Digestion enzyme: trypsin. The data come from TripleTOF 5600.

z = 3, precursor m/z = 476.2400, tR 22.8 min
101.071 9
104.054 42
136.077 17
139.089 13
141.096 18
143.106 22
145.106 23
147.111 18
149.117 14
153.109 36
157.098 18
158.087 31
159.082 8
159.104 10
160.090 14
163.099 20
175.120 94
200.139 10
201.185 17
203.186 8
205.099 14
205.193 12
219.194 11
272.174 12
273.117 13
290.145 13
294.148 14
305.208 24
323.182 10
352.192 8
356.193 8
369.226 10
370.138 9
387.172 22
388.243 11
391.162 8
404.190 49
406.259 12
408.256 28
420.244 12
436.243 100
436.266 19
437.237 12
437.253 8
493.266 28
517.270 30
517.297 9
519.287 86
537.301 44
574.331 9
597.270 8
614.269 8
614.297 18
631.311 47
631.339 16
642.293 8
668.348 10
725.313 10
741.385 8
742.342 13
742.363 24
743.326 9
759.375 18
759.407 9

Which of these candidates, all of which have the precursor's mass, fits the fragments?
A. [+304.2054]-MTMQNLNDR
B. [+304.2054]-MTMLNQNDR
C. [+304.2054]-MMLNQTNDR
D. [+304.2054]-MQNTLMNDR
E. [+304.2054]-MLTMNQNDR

A.

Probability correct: 98%
Labelled peaks: 175.120 -> y1; 290.145 -> y2; 404.190 -> y3; 517.270 -> y4; 631.311 -> y5; 759.375 -> y6; 537.301 -> b2; 668.348 -> b3; 273.117 -> y2-NH3; 614.297 -> y5-NH3; 742.342 -> y6-NH3; 519.287 -> b2-H2O; 408.256 -> a1; 356.193 -> internal QNL; 101.071 -> Imm-Q; 104.054 -> Imm-M